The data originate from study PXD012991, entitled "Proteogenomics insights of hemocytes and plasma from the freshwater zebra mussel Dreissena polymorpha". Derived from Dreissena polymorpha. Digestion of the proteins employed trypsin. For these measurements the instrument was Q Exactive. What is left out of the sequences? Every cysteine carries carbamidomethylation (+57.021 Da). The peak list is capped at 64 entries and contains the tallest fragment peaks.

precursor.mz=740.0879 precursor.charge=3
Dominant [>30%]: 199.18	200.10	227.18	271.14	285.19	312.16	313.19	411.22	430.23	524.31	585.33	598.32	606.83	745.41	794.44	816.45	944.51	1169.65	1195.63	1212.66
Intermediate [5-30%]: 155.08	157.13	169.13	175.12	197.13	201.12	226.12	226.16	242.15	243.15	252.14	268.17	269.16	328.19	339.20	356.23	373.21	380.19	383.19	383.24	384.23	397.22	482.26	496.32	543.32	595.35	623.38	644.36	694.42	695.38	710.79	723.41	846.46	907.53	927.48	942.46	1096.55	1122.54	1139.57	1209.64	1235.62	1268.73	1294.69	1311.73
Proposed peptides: {"AGAIAPVDVIVPK[Carbamyl]QATTLGPEK": "fairly confident, 90%"}
Modified residues: carbamylation on K13 | Bond coverage: 14 of 21 | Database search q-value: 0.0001 | From protein: Large ribosomal subunit protein uL10 (DPMN_073037, A0A9D4HDA6) | Position in protein: 26-47 | Residues the ladder does not order: A1-A3, P6-D8, P12-K13, P20-K22
Fragment assignments: 200.10 (b3); 242.15 (int GAI); 268.17 (int APV); 285.19 (a4); 312.16 (int PVD); 313.19 (b4); 328.19 (int DVI); 356.23 (a5); 373.21 (y3); 384.23 (b5); 397.22 (int PK[Carbamyl]Q); 411.22 (int PVDV); 430.23 (y4); 524.31 (int PVDVI); 543.32 (y5); 598.32 (y11-NH3^2); 606.83 (y11^2); 623.38 (int PVDVIV); 644.36 (y6); 695.38 (b8); 745.41 (y7); 794.44 (b9); 816.45 (y8); 907.53 (b10); 927.48 (y9-NH3); 944.51 (y9); 1195.63 (y11-NH3); 1212.66 (y11); 1294.69 (y12-NH3); 1311.73 (y12)